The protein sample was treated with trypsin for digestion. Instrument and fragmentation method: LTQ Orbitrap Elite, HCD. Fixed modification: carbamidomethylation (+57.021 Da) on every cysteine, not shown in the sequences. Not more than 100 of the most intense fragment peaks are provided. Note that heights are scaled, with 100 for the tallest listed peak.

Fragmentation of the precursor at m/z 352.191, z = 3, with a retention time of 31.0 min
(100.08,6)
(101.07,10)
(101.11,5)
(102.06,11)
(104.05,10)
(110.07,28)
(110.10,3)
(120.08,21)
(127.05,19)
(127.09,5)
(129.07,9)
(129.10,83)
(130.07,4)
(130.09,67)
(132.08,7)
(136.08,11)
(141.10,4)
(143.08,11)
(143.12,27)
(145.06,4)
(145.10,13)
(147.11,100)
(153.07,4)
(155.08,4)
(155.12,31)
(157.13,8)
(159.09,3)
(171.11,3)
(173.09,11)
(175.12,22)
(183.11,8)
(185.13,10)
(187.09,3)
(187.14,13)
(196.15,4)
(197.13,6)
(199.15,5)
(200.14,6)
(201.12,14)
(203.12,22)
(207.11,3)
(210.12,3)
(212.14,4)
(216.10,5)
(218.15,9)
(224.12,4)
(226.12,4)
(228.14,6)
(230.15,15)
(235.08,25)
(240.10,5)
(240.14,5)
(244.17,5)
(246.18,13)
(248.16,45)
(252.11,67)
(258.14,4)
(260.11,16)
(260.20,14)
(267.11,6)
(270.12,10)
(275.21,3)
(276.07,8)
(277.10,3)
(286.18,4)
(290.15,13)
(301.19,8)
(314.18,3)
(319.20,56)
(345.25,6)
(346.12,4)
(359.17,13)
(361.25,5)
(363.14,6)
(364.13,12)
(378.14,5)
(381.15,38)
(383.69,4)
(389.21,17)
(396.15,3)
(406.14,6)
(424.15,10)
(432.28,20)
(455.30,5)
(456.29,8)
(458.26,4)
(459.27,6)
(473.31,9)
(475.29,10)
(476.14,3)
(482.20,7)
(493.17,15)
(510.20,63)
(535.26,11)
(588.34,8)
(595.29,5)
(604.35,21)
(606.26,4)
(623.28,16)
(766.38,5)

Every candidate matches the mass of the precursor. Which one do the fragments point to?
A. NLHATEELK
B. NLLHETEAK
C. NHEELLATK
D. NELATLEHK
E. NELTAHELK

Pick C, NHEELLATK. b and y ions with a match: 3 for A, 3 for B, 8 for C, 3 for D and 2 for E.

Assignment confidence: secure, 99%
Fragment matches: 101.11 = K immonium, 102.06 = E immonium, 110.07 = H immonium, 129.10 = y1-H2O, 130.09 = y1-NH3, 145.10 = int AT-CO, 147.11 = y1, 155.08 = int AT-H2O, 157.13 = int LA-CO, 173.09 = int AT, 185.13 = int LA, 224.12 = a2, 230.15 = y2-H2O, 235.08 = b2-NH3, 248.16 = y2, 252.11 = b2, 267.11 = int HE, 286.18 = int LAT, 301.19 = y3-H2O, 314.18 = y8+++, 319.20 = y3, 363.14 = b3-H2O, 364.13 = b3-NH3, 378.14 = int HEE-H2O, 381.15 = b3, 396.15 = int HEE, 432.28 = y4, 482.20 = a4, 493.17 = b4-NH3, 510.20 = b4, 595.29 = a5, 606.26 = b5-NH3, 623.28 = b5